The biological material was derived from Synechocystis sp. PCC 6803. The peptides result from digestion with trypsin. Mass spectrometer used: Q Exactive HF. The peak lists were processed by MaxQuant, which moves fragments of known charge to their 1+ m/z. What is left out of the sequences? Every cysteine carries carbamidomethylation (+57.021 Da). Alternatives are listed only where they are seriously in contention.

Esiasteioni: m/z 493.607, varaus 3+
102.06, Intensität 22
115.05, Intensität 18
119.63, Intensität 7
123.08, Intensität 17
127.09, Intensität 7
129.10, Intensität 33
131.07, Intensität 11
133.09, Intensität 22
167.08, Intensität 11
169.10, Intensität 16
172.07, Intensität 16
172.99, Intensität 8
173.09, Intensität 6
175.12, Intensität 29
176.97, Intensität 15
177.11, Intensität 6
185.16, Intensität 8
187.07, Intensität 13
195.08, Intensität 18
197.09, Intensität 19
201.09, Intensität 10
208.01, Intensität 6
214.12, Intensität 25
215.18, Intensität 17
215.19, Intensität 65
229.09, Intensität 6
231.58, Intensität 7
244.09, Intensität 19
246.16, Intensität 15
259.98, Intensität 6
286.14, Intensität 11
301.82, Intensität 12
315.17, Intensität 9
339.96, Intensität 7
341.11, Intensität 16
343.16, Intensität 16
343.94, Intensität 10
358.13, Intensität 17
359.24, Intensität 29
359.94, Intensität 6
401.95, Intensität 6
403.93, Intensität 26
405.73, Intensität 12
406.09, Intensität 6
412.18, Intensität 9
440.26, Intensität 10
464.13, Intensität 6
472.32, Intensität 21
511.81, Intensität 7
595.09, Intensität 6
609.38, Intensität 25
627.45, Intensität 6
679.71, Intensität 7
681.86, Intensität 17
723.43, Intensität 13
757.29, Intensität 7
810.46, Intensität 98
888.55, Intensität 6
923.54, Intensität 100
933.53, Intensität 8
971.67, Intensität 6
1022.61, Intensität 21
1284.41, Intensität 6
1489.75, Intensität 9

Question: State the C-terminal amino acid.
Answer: That is arginine (R).

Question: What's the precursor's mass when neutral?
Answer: 1477.799 Da; that is (m/z − 1.00728) times 3.

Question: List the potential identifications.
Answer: VNGGEVLSNHIIAR, 0.99

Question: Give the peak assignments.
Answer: y1 +R = 175.12, y2 +A = 246.16, y3 +I = 359.24, y4 +I = 472.32, y5 +H = 609.38, y6 +N = 723.43, y7 +S = 810.46, y7 2+ = 405.73, y8 +L = 923.54, y9 +V = 1022.61, y9 2+ = 511.81, b2 +VN = 214.12, y13-NH3 2+ = 681.86, b2-NH3 = 197.09, int. GG = 115.05, int. NG = 172.07, int. GE = 187.07, int. NGG = 229.09, int. GGE = 244.09, int. GEV = 286.14, int. LSN = 315.17, int. GGEV = 343.16, int. NGGE = 358.13, imm(E) = 102.06

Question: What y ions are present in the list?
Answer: y1, y2, y3, y4, y5, y6, y7, y8 and y9.